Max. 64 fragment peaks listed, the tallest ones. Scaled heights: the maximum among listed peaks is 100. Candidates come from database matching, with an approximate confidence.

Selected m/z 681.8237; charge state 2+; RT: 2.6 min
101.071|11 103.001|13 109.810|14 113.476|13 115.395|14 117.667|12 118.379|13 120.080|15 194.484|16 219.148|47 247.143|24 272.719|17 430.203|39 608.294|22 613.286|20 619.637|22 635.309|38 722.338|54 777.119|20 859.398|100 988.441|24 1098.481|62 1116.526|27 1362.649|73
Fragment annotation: 635.309 = y6 | 722.338 = y7 +S | 859.398 = y8 +H | 430.203 = y8++ | 988.441 = y9 +E | 608.294 = y11++ +VQ | 247.143 = b2 +FV | 1098.481 = y10-H2O | 219.148 = a2 | 101.071 = immonium Q | 120.080 = immonium F
Proposed peptide: FVQEHSSSQGTR (confidence 0.99)
Mods: none | Formula: C56H87N19O21 | Precursor mass error: +0.3 ppm | Backbone bonds with an ion: 6 of 11 | Precursor neutral mass: 1361.633 Da

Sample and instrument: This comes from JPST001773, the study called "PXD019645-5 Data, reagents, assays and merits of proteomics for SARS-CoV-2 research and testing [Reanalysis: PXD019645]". Protease used: trypsin. Run on Orbitrap Fusion Lumos.